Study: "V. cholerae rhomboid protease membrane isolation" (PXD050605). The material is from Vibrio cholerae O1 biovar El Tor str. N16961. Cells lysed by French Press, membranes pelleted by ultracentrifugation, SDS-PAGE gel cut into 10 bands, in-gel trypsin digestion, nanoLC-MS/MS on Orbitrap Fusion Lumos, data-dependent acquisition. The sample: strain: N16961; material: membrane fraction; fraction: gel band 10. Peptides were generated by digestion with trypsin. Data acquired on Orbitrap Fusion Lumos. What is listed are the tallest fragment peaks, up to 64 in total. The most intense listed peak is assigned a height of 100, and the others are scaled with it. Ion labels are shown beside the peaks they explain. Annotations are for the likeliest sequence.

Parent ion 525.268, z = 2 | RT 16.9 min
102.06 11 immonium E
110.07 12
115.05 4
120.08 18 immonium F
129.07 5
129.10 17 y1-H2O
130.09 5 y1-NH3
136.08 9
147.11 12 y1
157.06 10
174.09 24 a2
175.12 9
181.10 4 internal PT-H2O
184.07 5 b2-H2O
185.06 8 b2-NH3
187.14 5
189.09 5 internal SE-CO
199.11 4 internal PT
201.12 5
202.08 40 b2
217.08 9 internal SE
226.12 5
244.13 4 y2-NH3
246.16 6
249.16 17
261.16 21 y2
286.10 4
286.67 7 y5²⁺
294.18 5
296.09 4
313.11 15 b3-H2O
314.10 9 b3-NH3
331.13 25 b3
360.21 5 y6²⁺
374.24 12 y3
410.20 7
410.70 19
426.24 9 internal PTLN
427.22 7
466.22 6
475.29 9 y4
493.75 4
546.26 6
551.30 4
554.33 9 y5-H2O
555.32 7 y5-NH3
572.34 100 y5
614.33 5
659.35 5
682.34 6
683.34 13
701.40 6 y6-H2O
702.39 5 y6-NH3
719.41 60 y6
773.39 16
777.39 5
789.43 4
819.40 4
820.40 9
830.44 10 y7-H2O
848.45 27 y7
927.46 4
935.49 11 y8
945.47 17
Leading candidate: NSEFPTLNK
Certainty: near certain
Bonds covered: 8 of 8
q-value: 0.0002
Protein: DamX-related protein (VC_A0573, Q9KM16)
Protein positions: 185-193
Precursor neutral mass: 1048.521 Da
Residues the ladder does not order: none